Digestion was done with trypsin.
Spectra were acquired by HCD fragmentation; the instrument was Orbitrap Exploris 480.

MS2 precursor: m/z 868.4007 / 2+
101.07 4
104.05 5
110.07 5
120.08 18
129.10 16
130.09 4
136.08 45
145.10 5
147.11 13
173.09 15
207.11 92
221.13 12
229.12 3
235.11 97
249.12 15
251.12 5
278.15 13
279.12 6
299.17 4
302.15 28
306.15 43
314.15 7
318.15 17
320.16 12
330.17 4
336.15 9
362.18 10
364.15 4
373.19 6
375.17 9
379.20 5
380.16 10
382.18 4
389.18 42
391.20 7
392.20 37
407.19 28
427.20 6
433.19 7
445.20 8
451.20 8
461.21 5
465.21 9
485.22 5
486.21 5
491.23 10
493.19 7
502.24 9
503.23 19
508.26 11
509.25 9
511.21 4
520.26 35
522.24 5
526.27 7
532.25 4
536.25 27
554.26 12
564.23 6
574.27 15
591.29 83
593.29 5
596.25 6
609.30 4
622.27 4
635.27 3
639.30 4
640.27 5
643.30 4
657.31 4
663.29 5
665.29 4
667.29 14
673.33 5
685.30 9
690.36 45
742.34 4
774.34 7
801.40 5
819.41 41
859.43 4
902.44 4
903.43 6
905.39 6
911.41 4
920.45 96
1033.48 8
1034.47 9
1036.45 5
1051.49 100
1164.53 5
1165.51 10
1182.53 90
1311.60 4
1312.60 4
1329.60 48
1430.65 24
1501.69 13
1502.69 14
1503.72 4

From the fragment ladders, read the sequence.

Converting the precursor at m/z 868.4007 (2+) to neutral mass gives 1734.787 Da.

Reading from the C-terminal end, the y series starts at water plus a proton (19.018):
y1 147.11: +128.09 = K
y2 278.15: +131.04 = M
y3 392.20: +114.05 = N
y4 520.26: +128.06 = Q
y5 591.29: +71.03 = A
y6 690.36: +99.07 = V
y7 819.41: +129.05 = E
y8 920.45: +101.04 = T
y9 1051.49: +131.04 = M
y10 1182.53: +131.04 = M
y11 1329.60: +147.07 = F
y12 1430.65: +101.05 = T
y13 1501.69: +71.04 = A
Delta mass, final y ion to intact peptide (MH+): 234.10 = possibly A + Y, or F + S, or H + P (order not shown)

From a start of one proton (1.007), the b ions read from the N-terminal end:
b2 235.11: +234.10 = possibly A + Y, or F + S, or H + P (order not shown)
b3 306.15: +71.04 = A
b4 407.19: +101.04 = T
b5 554.26: +147.07 = F
b6 685.30: +131.04 = M

Partial sequence: {234.10}ATFMMTEVAQNMK.

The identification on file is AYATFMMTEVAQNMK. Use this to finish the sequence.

234.10: AY, 234.100 by calculation
The peptide's calculated mass is 1734.778 Da.

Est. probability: 99%
Assignments: 1051.49 y9, 235.11 b2, 920.45 y8, 207.11 a2, 1182.53 y10, 591.29 y5, 1329.60 y11, 690.36 y6, 136.08 immonium Y, 306.15 b3, 389.18 b4-H2O, 819.41 y7, 392.20 y3, 520.26 y4, 407.19 b4, 302.15 internal-ATF-H2O, 536.25 b5-H2O, 1430.65 y12, 503.23 y4-NH3, 120.08 immonium F, 318.15 internal-YAT-H2O, 129.10 y1-H2O, 574.27 y5-NH3, 173.09 internal-AT, 249.12 internal-TF, 667.29 b6-H2O, 1502.69 y13 13C, 147.11 y1, 1501.69 y13, 278.15 y2, 221.13 internal-TF-CO, 320.16 internal-ATF, 554.26 b5, 1165.51 y10-NH3, 380.16 internal-TFM, 336.15 internal-YAT, 502.24 y4-H2O, 1034.47 y9-NH3, 685.30 b6, 451.20 internal-ATFM, 1033.48 y9-H2O, 526.27 a5, 314.15 internal-AQN, 279.12 internal-FM, 903.43 y8-NH3, 379.20 a4, 1164.53 y10-H2O, 145.10 internal-AT-CO, 461.21 internal-MTEV, 104.05 immonium M, 801.40 y7-H2O, 251.12 internal-FM-CO, 673.33 y6-NH3, 130.09 y1-NH3, 101.07 immonium Q, 330.17 internal-TEV, 511.21 internal-TFMM, 299.17 internal-VAQ, 1312.60 y11-H2O 13C, 742.34 y13-H2O++, 657.31 a6, 1311.60 y11-H2O, 902.44 y8-H2O, 229.12 internal-EV